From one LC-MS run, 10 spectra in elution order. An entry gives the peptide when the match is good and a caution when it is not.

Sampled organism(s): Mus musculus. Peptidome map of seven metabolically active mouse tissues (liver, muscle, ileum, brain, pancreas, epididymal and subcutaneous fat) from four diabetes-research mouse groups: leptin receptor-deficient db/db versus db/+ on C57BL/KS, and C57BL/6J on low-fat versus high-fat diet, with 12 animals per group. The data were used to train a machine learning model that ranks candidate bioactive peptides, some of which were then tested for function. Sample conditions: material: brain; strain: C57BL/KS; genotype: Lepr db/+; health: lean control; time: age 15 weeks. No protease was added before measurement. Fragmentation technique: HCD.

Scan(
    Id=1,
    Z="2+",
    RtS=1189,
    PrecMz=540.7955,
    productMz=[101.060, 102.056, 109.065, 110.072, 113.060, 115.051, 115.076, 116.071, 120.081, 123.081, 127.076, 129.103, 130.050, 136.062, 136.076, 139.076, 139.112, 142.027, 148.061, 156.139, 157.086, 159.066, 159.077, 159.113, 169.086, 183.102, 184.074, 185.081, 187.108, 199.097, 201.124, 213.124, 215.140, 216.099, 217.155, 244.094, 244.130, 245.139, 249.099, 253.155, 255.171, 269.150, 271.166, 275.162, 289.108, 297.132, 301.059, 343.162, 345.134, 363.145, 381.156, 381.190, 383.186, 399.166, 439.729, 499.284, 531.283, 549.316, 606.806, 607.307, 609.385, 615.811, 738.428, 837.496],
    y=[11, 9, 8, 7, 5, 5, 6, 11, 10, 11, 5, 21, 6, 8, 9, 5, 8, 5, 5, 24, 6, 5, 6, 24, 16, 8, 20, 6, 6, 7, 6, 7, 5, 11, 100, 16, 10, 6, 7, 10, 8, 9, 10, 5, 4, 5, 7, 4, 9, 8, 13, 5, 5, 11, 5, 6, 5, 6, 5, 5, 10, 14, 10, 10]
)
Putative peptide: NEVEHRIIA (probable)
Error: +3.8 ppm; Matched intensity: 14%; Organism: Mus musculus; Order not shown by the fragments: N1-E2, H5-R6, I8-A9
Identified fragments:
609.385: y5
738.428: y6
837.496: y7
244.094: b2
343.162: b3
383.186: b6++
439.729: b7++
216.099: a2
102.056: Imm-E
110.072: Imm-H

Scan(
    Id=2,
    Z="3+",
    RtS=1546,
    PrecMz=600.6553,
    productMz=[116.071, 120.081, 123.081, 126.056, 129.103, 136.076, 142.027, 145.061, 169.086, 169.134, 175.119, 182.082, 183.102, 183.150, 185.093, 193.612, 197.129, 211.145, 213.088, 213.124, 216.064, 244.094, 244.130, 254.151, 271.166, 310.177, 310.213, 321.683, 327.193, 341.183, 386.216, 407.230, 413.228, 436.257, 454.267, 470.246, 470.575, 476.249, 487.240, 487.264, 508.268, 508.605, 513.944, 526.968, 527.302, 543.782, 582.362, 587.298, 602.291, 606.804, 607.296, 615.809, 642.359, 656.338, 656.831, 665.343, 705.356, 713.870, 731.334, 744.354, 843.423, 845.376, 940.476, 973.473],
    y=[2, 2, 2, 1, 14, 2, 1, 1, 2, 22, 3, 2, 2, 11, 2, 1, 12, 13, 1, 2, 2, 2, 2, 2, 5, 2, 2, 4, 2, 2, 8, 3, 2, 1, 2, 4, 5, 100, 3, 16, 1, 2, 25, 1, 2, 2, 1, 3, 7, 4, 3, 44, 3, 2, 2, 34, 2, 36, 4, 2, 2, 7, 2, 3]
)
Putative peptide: no peptide assigned

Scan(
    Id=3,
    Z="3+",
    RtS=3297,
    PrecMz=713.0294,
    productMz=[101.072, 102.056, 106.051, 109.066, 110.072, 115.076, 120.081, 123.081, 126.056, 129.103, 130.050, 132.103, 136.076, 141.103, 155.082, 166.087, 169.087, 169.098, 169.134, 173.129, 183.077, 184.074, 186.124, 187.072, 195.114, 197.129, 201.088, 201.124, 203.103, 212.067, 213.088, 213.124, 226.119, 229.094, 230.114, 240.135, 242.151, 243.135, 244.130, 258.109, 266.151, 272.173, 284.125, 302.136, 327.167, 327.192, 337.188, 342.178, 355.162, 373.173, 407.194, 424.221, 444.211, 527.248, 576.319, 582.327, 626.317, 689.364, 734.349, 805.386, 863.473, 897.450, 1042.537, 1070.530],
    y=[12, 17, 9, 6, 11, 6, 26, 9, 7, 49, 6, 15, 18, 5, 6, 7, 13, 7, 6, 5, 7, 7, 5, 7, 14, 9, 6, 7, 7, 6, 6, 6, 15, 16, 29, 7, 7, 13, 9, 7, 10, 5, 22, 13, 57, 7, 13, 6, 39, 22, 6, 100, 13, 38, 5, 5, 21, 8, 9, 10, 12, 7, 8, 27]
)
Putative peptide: [+42.0106]-SATAATVPPAAPAGEGGPPAPPPN (probable)
Error: +8.2 ppm; Matched intensity: 60%; Organism: Mus musculus; Order not shown by the fragments: T6-G17, P18-A20, P23-N24
Identified fragments:
230.114: y2
327.167: y3
424.221: y4
689.364: y7
130.050: b1
201.088: b2
302.136: b3
373.173: b4
444.211: b5
213.088: y2-NH3
407.194: y4-NH3
183.077: b2-H2O
284.125: b3-H2O
355.162: b4-H2O
527.248: b6-H2O
626.317: b7-H2O
102.056: a1
141.103: internal PA-CO
155.082: internal GP
169.098: internal PA
169.134: internal VP-CO
173.129: internal TV-CO
187.072: internal GE
195.114: internal PP
197.129: internal VP
201.124: internal TV
226.119: internal PAG
240.135: internal PAA
244.130: internal ATA
258.109: internal AGE
266.151: internal PPA
337.188: internal PPAA

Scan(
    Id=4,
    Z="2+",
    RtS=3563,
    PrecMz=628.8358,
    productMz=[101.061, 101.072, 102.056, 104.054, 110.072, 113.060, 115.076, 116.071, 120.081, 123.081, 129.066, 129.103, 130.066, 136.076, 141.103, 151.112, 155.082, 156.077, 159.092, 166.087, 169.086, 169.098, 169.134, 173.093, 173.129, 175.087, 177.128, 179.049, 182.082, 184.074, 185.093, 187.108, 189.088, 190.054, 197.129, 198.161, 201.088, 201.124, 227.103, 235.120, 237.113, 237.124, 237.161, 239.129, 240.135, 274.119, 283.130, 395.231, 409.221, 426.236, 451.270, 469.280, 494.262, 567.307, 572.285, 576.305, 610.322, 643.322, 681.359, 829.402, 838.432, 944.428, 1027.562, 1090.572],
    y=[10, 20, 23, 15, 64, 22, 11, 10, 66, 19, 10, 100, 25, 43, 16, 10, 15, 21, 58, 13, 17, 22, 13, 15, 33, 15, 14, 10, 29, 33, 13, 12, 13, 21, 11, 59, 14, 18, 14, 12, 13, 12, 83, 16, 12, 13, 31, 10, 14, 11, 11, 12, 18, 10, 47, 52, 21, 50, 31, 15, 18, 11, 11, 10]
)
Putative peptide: PSPSLQAPPVTY (likely)
Identified fragments:
182.082: y1
283.130: y2
576.305: y5
185.093: b2
610.322: b6
681.359: b7
101.072: Imm-Q
136.076: Imm-Y

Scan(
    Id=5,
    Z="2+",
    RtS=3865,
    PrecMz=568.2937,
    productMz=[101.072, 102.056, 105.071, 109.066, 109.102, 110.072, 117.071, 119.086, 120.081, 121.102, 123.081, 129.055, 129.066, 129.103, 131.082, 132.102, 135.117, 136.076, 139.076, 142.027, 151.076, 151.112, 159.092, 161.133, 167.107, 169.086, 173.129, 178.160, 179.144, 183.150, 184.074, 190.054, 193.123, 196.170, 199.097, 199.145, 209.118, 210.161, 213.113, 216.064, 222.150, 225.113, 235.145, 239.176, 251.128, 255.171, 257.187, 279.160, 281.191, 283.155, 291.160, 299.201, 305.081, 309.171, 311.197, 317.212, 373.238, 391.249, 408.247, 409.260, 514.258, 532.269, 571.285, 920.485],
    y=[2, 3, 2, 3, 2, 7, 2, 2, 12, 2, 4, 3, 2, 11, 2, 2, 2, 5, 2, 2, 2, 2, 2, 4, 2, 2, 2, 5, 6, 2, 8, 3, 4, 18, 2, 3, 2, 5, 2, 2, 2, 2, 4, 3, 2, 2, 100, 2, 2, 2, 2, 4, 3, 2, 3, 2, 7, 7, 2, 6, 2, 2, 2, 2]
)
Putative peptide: not identified

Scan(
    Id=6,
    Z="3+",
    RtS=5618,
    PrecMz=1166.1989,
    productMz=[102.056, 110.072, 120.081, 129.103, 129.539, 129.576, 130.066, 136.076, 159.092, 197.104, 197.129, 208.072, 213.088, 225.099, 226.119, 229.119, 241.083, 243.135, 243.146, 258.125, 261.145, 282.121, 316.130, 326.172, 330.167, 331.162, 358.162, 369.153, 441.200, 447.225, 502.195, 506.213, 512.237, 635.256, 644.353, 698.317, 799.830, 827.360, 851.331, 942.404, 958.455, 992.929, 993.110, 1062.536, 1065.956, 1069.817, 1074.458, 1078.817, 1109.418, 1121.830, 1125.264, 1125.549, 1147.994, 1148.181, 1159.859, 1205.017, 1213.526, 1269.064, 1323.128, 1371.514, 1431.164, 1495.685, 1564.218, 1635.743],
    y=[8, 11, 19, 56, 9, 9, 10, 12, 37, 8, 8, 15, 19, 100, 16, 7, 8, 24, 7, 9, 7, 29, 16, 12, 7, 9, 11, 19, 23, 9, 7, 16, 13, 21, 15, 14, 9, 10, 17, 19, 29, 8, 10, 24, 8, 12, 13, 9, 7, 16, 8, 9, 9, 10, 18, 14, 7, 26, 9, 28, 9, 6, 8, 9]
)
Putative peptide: no reliable match

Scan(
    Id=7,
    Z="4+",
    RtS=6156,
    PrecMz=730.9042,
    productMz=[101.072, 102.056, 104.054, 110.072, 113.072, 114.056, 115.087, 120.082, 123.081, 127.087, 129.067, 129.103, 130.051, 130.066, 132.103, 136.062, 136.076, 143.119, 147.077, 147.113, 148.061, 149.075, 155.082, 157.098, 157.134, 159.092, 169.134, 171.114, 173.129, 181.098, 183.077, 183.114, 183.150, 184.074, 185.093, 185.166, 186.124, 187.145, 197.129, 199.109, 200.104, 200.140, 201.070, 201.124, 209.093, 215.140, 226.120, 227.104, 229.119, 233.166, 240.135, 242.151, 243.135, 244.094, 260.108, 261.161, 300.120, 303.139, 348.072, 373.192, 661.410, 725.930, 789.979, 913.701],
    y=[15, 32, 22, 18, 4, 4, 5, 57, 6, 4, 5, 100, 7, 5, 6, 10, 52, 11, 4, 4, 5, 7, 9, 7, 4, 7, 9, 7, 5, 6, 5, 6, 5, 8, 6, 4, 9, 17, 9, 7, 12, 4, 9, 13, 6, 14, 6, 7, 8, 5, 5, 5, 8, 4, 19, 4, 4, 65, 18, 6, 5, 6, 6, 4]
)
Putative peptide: unidentified

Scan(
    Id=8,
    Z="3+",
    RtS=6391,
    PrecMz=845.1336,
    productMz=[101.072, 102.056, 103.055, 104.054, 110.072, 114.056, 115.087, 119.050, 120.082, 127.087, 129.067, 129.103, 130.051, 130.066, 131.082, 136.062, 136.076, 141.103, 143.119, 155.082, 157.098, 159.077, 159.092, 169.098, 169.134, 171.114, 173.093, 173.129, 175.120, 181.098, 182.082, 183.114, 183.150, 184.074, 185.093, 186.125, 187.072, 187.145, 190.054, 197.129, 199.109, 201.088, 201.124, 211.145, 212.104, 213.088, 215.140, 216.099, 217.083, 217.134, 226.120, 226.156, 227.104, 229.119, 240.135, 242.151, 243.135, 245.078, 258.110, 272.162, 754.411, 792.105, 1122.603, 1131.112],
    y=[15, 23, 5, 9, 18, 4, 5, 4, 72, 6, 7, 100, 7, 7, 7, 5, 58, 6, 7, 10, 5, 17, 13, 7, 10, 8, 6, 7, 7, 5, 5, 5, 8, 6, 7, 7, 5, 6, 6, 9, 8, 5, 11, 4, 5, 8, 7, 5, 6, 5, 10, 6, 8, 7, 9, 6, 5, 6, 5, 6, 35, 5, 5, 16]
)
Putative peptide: no peptide assigned

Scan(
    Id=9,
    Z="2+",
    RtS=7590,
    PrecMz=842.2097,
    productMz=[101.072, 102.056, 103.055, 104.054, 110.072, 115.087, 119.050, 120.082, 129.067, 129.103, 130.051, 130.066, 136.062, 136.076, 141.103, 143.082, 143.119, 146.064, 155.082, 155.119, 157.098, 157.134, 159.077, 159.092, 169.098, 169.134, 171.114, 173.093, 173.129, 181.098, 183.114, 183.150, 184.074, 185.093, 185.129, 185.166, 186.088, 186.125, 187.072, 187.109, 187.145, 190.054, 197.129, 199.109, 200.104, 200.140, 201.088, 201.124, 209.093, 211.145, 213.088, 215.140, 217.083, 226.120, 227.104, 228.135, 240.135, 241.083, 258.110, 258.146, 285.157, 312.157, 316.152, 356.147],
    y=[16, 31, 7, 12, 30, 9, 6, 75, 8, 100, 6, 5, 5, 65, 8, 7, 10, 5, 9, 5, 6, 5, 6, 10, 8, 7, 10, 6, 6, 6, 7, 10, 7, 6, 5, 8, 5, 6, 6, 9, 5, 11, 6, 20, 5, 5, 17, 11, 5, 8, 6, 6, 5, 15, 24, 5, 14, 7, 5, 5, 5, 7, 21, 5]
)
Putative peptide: no reliable match

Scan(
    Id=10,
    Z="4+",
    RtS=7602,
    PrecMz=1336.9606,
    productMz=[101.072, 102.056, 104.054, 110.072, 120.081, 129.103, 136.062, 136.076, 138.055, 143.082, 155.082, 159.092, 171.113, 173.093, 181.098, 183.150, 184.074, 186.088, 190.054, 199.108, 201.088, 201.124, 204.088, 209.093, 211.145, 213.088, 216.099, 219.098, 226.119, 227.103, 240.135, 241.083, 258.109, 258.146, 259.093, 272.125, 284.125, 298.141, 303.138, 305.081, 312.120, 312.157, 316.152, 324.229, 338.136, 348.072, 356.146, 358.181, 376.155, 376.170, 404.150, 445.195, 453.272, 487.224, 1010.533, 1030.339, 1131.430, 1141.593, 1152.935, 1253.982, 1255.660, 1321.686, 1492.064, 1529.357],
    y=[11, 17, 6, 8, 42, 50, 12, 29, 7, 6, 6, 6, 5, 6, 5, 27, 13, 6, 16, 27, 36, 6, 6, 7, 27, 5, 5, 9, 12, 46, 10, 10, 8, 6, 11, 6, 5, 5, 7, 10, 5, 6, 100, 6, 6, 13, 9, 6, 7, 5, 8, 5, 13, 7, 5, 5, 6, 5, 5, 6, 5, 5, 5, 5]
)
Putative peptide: no confident match